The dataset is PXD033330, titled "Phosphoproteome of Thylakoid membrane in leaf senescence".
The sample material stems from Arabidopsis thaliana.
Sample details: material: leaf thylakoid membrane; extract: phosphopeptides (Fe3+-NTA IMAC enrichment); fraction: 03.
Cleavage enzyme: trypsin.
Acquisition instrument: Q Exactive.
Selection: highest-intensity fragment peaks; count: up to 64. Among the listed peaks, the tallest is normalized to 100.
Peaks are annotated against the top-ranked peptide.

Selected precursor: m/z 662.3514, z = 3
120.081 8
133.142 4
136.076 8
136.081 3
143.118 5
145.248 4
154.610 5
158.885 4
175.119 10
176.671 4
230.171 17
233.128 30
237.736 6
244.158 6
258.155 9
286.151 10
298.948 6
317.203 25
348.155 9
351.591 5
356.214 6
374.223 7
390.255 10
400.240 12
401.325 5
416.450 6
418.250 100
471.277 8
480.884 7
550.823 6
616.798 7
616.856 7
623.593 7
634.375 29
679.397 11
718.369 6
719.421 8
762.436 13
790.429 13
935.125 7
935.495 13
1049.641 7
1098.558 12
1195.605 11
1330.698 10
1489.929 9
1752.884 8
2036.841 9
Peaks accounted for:
ion	m/z
b2	418.250
b1	317.203
intact tag	230.171
b5	790.429
y8	935.495
a5	762.436
y9	1098.558
b2-H2O	400.240
y10	1195.605
y1	175.119
a2	390.255
y2-NH3	286.151
internal-PYS	348.155
Imm-F	120.081
y6	719.421
Imm-Y	136.076
Best candidate: [TMT6plex]-STPFQPYSEVFGIQR
P(correct): 0.75
Competing matches: [TMT6plex]-STPFQPYSEVFGLQR, 0.20
Mass alone cannot separate the I and L versions.
Neutral mass: 1984.032 Da